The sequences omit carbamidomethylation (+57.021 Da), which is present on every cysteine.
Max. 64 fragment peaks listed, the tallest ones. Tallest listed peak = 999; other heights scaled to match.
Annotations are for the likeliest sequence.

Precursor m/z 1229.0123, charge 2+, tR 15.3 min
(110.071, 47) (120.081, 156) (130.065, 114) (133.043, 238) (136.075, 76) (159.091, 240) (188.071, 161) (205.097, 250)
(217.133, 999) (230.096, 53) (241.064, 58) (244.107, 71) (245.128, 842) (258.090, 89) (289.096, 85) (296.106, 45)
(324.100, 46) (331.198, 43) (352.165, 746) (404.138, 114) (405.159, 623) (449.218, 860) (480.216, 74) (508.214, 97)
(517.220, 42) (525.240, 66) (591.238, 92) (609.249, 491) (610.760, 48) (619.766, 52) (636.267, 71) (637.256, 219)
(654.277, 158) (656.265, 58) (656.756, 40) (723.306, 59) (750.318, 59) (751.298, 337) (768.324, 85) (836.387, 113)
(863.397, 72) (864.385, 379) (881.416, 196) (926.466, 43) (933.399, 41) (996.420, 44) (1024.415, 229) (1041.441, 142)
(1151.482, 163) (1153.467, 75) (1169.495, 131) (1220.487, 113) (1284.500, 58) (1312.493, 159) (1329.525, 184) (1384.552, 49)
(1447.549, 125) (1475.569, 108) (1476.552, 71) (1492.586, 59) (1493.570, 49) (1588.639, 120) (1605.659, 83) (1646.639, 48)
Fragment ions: 205.097 (y1+), 352.165 (y2+), 449.218 (y3+), 609.249 (y4+), 525.240 (b5+), 654.277 (b6+), 768.324 (b7+), 881.416 (b8+), 1041.441 (b9+), 1169.495 (b10+), 1329.525 (b11+), 1492.586 (b12+), 1605.659 (b13+), 591.238 (y4-H2O+), 508.214 (b5-NH3+), 636.267 (b6-H2O+), 637.256 (b6-NH3+), 750.318 (b7-H2O+), 751.298 (b7-NH3+), 863.397 (b8-H2O+), 864.385 (b8-NH3+), 1024.415 (b9-NH3+), 1151.482 (b10-H2O+), 1312.493 (b11-NH3+), 656.265 (b11-H2O++), 656.756 (b11-NH3++), 1475.569 (b12-NH3+), 1588.639 (b13-NH3+), 1220.487 (precursor-NH3++), 217.133 (int(PF-CO)), 230.096 (int(CP-CO)), 244.107 (int(GW)), 245.128 (int(PF)), 258.090 (int(CP)), 289.096 (int(CQ)), 296.106 (int(CY-CO)), 324.100 (int(CY)), 404.138 (int(GWC)), 405.159 (int(CPF)), 517.220 (int(IGWC)), 110.071 (imm. H), 120.081 (imm. F), 133.043 (imm. C(cam)), 136.075 (imm. Y), 159.091 (imm. W)
Proposed peptide: QATSHENLCQCYIGWCPFW, probability 99%
Modifications: only the fixed ones
Calculated mass: 2456.0136 Da
Precursor error: -1.5 ppm
Explained intensity: 88%

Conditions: Sample conditions: material: cells. The enzyme used for digestion was trypsin. Instrument | Orbitrap Fusion Lumos.